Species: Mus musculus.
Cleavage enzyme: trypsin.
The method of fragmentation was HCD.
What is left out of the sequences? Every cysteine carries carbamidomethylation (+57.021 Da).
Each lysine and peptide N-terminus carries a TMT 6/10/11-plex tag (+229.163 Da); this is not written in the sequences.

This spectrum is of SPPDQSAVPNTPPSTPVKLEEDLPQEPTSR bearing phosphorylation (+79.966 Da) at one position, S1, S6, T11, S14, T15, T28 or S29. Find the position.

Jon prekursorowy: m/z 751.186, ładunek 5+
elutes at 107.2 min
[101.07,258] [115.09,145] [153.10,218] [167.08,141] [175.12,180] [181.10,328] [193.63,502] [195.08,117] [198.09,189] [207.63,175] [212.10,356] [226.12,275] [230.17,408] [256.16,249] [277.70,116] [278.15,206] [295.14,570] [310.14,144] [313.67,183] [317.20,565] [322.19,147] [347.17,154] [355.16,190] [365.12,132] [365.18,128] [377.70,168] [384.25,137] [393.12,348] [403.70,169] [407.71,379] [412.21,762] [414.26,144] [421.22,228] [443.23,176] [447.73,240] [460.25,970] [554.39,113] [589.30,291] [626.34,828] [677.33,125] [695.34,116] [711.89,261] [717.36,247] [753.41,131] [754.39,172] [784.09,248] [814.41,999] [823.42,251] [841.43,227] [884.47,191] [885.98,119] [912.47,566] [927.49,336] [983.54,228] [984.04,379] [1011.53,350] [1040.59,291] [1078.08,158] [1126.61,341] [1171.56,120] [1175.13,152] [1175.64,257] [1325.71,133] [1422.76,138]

Result: site T11, SPPDQSAVPNT[Phospho]PPSTPVKLEEDLPQEPTSR. There is a fit between y17++ at 1078.08, y18++ at 1126.61 and y19++ at 1175.13 and T11, and none between y17++ at 1078.08, y18++ at 1126.61 and y19++ at 1175.13 and S14. Modification at T11 explains y17++ at 1078.08, y18++ at 1126.61 and y19++ at 1175.13; modification at T15 does not. Compatible with b6 at 841.43, b7 at 912.47 and b8 at 1011.53: T11. Not compatible: S6.

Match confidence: 98%
Fragment annotation:
mz,ion
101.07,Q immonium
175.12,y1
212.10,int. PN
226.12,int. PQ
230.17,whole tag
310.14,int. PPD
317.20,b1
355.16,int. PQE
393.12,int. PNT[Phospho]
407.71,y7++
414.26,b2
443.23,y4-NH3
460.25,y4
554.39,int. PVK
589.30,y5
626.34,b4
717.36,y6
754.39,b5
814.41,y7
823.42,b6-H2O
841.43,b6
884.47,a7
885.98,y13++
912.47,b7
927.49,y8
983.54,a8
984.04,y15++
1011.53,b8
1078.08,y17++
1126.61,y18++
1171.56,y10
1175.13,y19++
1175.64,y19++ 13C